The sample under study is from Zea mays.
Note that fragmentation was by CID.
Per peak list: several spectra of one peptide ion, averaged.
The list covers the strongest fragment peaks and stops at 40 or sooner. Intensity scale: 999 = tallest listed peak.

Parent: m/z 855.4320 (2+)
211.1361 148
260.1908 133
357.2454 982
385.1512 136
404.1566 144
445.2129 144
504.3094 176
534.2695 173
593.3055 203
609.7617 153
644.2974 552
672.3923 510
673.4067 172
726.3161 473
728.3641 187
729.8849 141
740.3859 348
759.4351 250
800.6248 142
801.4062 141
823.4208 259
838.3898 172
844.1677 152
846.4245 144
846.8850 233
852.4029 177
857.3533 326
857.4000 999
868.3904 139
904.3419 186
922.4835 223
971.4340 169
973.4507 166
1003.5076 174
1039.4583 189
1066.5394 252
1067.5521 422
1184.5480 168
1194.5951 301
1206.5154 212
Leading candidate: GPTM(ox)LQGSYSPAFPLK
Confidence in the match: very high, 99%
Calculated monoisotopic mass: 1708.8494 Da
Share of listed intensity explained: 44%
Order not shown by the fragments: G1-L5, G7-S8, P11-A12, L15-K16
Fragment annotation: 260.1908: y2+ | 357.2454: y3+ | 504.3094: y4+ | 672.3923: y6+ | 759.4351: y7+ | 922.4835: y8+ | 1066.5394: y10+ | 1194.5951: y11+ | 644.2974: b6+ | 1206.5154: b12+ | 385.1512: b4-H2O+ | 823.4208: precursor-CH4SO++ | 846.4245: precursor-H2O++ | 846.8850: precursor-NH3++ | 673.4067: y6+ 13C